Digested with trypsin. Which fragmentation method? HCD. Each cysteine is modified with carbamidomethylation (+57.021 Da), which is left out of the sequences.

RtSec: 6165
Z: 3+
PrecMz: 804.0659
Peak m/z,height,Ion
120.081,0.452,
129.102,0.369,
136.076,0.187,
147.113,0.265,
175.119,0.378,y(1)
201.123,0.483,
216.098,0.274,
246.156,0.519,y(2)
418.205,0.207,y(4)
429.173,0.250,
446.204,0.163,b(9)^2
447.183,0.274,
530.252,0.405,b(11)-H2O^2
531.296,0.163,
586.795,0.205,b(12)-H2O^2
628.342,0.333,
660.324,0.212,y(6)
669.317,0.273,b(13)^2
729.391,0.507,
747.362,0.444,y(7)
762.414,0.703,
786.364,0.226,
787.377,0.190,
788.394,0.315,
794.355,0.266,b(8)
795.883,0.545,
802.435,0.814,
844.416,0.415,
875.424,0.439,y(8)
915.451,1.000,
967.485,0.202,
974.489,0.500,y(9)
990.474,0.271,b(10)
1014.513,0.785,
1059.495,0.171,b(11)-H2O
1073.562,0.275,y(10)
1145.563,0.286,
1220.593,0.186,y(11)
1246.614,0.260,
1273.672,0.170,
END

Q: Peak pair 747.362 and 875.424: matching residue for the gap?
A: Measured gap 128.062 versus residue mass 128.059: a match to glutamine (Q).

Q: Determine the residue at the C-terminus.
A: Arginine, R.

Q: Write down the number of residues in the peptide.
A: The peptide is 23 residues long.

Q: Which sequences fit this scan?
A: NGNHVANSPVSIM[Oxidation]VVQSEIGDAR
Match confidence: 0.99
Other possibilities: nothing close
Apparently also in the isolation window: QSFTMVADTPENLR, 2+, precursor 804.89. Ions: b(2) 216.098, y(5) 628.342, y(6) 729.391, y(7) 844.416, y(8) 915.451, y(10) 1145.563, y(11) 1246.614